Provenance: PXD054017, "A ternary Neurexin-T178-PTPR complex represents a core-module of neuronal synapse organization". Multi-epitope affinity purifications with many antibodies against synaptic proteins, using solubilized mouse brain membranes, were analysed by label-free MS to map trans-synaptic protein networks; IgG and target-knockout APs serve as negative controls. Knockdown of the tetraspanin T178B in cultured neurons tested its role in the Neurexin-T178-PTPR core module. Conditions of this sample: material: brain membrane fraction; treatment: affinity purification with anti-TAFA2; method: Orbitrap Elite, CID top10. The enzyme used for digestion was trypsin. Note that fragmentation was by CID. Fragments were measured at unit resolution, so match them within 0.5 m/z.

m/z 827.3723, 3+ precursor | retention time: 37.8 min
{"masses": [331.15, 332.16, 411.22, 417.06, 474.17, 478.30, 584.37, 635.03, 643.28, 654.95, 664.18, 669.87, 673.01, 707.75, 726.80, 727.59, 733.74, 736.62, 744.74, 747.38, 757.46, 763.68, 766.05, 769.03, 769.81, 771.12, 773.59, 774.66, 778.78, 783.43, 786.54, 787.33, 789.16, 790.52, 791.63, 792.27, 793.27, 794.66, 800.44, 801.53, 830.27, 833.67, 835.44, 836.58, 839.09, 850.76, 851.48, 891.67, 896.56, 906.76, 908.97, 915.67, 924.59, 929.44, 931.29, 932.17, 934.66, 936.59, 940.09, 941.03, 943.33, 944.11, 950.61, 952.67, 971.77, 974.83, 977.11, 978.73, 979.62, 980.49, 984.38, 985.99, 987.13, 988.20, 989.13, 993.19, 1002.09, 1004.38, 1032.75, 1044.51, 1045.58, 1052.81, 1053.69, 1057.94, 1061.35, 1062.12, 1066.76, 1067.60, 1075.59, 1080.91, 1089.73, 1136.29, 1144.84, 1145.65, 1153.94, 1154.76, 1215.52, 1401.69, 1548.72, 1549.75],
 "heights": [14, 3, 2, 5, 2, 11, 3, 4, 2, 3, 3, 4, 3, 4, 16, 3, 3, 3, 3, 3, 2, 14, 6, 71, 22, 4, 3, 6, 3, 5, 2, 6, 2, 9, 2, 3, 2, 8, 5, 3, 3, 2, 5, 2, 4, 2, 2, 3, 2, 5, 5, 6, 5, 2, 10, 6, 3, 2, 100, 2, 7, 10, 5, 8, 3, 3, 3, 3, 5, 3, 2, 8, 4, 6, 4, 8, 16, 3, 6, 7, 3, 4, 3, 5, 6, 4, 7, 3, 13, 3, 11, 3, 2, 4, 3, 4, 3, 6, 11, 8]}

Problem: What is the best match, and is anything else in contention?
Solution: [+42.0106]-MEGGGKPNSASNSRDDGNSVFPSK [firm]

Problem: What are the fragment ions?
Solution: 331.15 = y3, 417.06 = b4, 474.17 = b5, 478.30 = y4, 654.95 = y12++, 726.80 = y22+++, 790.52 = y15++, 835.44 = y8, 836.58 = y8 isotope, 931.29 = y18-H2O++ or y18-NH3++, 940.09 = y18++, 952.67 = b19++, 1002.09 = b20++, 1075.59 = b21++, 1089.73 = y22++

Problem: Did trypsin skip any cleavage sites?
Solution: It contains 1, located after R14.

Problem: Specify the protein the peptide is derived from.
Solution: Potassium/sodium hyperpolarization-activated cyclic nucleotide-gated channel 1 (Hcn1, O88704, Mus musculus), residues 1 to 24.

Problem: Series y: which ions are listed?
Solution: y3, y4, y8, y12, y15, y18 and y22.

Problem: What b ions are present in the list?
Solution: b4, b5, b19, b20 and b21.